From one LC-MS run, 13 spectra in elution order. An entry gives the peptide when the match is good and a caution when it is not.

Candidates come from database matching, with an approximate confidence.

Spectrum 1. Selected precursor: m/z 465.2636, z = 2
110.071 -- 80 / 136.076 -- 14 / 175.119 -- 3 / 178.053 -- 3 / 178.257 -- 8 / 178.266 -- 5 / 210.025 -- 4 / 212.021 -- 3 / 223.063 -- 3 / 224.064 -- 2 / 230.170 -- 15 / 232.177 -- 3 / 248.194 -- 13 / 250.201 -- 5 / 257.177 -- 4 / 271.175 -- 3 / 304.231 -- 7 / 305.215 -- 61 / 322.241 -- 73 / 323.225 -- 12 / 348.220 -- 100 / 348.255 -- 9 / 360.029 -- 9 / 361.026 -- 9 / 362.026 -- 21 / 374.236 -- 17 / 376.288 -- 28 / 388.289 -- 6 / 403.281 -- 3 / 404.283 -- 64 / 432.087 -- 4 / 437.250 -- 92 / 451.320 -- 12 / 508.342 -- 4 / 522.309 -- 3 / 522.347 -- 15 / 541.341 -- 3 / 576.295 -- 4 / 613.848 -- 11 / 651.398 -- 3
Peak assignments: nothing assigned
Rank 1: unassigned

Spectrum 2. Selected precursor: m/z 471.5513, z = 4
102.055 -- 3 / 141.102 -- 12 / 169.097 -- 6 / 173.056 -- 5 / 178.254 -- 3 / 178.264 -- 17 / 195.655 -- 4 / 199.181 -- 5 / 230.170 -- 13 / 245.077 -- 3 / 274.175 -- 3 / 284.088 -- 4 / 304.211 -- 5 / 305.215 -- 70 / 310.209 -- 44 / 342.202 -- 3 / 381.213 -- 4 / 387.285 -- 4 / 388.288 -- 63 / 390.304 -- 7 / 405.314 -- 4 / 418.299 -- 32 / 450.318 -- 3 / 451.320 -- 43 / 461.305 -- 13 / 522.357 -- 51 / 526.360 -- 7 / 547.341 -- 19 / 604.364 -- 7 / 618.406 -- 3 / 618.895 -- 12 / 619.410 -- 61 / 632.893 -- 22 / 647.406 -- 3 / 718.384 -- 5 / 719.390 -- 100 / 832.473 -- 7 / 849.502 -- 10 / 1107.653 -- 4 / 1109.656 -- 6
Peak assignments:
- 451.32: y1
- 522.36: y2
- 619.41: y3
- 310.21: y3 2+
- 526.36: y4 2+
- 618.41: y6 2+
- 832.47: b5
- 632.89: b6 2+
- 102.06: imm. E
- 305.22: cleaved tag
Rank 1: [+304.2071]-ETLPSK[+304.2071]PAK[+304.2071]
Estimated confidence: 0.75
Also possible: [+304.2071]-ELTPSK[+304.2071]PAK[+304.2071] (prob. 0.10)
The peaks leave doubt about the order of one residue pair.

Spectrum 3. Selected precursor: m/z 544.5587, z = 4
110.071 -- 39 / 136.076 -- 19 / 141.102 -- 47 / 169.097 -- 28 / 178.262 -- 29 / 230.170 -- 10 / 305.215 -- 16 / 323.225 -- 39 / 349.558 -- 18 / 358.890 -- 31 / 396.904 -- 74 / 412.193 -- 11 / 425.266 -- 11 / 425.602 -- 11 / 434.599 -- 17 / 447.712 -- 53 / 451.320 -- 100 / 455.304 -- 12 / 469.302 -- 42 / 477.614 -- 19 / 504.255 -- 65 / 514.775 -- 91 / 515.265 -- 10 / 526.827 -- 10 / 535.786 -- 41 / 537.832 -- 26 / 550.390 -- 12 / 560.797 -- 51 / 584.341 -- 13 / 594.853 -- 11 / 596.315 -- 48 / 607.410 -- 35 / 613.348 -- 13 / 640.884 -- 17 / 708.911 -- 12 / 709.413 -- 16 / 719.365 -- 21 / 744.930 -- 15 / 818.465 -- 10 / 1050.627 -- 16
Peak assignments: nothing assigned
Rank 1: no confident match

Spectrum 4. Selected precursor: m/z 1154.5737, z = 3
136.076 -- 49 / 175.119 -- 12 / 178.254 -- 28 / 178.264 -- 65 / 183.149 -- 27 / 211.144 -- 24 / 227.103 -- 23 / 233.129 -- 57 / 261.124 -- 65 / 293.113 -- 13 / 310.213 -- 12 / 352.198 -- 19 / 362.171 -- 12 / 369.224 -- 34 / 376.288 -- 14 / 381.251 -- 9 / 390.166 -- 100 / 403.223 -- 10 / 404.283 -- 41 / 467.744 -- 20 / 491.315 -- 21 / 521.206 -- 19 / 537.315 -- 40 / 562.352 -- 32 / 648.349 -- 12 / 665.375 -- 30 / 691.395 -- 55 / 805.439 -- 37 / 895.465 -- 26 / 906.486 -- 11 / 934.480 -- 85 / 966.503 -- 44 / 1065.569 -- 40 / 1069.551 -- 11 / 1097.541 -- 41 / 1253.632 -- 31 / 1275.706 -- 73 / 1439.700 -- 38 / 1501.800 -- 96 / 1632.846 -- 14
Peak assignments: nothing assigned
Rank 1: no confident match
Part of the spectrum fits: [+304.2071]-VSAENEYGVGEPYEMPEPIVATEQPAPPR (3+), giving y1 175.12, y3 369.22, b2 491.32, y5 537.32, b3 562.35, y6 665.38, b4 691.40, b5 805.44, y8 895.47, b6 934.48, y9 966.50, y10 1065.57, b7 1097.54, b9 1253.63, y12 1275.71, b11 1439.70, y14 1501.80, y15 1632.85

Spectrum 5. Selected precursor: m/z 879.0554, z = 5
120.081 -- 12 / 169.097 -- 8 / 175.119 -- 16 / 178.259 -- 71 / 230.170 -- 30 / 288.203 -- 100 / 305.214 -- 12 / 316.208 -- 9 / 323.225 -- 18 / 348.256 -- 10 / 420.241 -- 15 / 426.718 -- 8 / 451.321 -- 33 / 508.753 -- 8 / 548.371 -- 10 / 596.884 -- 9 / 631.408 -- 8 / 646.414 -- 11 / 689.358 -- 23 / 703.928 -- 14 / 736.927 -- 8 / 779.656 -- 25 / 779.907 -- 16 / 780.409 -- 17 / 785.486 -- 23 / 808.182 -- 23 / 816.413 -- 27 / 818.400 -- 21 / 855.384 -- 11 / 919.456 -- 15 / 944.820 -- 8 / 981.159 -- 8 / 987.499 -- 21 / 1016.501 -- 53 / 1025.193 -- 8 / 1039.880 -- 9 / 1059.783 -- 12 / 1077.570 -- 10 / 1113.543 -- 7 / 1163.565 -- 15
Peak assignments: nothing assigned
Rank 1: unassigned

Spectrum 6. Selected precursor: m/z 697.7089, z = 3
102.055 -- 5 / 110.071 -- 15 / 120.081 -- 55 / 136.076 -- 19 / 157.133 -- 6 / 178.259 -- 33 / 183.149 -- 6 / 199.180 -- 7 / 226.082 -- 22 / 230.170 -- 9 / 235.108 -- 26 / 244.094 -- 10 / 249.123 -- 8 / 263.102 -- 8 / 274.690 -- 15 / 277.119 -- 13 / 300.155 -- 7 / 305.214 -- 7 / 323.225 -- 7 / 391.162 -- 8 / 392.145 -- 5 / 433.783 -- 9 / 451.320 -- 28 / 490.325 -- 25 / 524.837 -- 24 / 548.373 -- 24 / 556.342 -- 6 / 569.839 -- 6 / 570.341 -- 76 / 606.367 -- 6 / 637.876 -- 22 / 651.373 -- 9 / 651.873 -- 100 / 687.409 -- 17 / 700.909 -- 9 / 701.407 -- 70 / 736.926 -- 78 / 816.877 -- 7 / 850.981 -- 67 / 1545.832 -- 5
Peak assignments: nothing assigned
Rank 1: no confident match

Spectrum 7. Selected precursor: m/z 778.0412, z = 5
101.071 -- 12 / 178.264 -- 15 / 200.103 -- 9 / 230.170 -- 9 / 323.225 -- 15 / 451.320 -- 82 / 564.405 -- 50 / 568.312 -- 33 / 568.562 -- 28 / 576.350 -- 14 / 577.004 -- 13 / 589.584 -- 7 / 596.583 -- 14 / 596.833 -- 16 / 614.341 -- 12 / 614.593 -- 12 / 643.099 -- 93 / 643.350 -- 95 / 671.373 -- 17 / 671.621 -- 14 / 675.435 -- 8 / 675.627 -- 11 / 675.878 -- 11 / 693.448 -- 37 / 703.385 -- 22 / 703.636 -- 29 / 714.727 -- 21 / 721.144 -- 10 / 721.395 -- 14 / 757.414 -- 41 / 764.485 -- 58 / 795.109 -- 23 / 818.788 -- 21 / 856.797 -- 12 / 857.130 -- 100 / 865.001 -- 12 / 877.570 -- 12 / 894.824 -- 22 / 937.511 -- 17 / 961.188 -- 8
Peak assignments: nothing assigned
Rank 1: no confident match

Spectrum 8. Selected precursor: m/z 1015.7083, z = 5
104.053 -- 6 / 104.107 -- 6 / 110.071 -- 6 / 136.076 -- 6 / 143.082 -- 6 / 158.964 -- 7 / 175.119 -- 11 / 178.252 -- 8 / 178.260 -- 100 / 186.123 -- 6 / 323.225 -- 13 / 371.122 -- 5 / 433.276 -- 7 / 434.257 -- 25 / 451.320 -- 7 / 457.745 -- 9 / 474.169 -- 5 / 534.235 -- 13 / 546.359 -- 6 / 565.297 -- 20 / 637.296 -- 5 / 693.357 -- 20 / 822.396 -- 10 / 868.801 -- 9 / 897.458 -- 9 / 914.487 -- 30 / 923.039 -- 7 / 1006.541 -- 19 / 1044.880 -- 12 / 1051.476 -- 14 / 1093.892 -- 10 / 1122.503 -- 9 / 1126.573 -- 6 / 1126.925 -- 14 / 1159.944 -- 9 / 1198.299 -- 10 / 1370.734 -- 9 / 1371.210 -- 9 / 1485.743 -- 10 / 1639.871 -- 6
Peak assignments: nothing assigned
Rank 1: unknown

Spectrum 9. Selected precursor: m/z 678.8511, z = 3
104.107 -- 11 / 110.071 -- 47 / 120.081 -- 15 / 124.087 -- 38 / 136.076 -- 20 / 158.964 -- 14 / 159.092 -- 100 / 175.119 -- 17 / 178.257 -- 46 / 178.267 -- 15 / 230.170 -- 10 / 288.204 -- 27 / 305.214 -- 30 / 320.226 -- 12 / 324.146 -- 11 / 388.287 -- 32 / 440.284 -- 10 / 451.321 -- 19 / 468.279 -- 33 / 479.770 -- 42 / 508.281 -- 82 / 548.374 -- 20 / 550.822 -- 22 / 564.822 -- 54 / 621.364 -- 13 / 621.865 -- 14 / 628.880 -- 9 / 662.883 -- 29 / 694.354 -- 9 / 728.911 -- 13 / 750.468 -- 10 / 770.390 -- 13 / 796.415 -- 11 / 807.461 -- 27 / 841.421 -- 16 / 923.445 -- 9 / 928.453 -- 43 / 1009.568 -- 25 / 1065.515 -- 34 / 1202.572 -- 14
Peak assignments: nothing assigned
Rank 1: unknown

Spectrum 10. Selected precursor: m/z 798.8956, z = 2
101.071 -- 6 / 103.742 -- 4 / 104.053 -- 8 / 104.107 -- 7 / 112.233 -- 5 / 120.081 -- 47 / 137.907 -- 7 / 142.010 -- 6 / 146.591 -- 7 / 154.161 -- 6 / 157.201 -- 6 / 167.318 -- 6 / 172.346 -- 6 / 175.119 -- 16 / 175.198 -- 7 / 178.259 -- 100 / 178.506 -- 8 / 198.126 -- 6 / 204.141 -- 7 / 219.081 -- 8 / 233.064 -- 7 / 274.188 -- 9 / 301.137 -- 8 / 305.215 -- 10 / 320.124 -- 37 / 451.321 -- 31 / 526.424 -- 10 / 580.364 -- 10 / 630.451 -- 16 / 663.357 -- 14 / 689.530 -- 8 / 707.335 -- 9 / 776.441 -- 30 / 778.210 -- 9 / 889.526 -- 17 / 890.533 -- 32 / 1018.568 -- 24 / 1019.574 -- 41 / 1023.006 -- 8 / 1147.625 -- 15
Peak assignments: nothing assigned
Rank 1: unidentified

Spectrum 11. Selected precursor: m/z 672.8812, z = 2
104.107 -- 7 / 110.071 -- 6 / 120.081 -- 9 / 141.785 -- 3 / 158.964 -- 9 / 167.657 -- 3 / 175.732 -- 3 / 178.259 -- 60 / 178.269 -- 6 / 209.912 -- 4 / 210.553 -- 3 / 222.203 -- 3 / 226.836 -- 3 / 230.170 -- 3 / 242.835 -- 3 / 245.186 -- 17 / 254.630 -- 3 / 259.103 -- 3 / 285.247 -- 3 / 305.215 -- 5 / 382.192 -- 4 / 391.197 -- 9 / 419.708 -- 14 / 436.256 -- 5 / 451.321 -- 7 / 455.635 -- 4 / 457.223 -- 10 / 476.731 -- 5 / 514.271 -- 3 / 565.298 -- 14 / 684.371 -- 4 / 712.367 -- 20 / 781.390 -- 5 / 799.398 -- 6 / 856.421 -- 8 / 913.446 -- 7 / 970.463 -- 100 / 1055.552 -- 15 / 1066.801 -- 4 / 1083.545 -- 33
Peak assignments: nothing assigned
Rank 1: none found

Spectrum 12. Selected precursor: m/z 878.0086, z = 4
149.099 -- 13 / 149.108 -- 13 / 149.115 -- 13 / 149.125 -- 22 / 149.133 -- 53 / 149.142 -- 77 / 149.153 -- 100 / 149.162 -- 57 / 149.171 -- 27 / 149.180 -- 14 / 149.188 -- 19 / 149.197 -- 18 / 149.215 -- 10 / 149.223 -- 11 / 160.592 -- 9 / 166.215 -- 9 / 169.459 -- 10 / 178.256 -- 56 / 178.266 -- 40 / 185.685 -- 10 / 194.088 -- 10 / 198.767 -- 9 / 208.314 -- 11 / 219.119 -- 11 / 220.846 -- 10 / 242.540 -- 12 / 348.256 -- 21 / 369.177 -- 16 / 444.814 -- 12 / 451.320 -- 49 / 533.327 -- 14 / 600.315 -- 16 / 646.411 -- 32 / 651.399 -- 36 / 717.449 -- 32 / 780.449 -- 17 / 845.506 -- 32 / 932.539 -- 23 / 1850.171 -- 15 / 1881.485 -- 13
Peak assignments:
- 451.32: y1
- 651.40: y3
- 780.45: y4
- 533.33: b2
- 646.41: b3
- 717.45: b4
- 845.51: b5
- 932.54: b6
- 369.18: PAAE internal
Rank 1: [+304.2071]-DILAQSPAAEPLK[+304.2071]NIGILFEEAEK[+304.2071]
Estimated confidence: 0.90
Also possible: none found

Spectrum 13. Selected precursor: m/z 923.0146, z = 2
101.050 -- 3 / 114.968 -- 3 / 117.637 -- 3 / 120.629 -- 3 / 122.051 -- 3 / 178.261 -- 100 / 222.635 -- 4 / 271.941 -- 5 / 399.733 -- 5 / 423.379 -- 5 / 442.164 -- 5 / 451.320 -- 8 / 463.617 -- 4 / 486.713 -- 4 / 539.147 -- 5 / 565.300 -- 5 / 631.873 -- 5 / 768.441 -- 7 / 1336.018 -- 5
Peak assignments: nothing assigned
Rank 1: no reliable match

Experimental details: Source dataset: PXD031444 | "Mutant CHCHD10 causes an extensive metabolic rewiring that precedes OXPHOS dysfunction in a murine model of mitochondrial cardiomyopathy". Sample: Mus musculus. Sample conditions: material: heart. Proteins were proteolysed with trypsin. The fragmentation method was HCD, and the measurements were made on Orbitrap Fusion Lumos.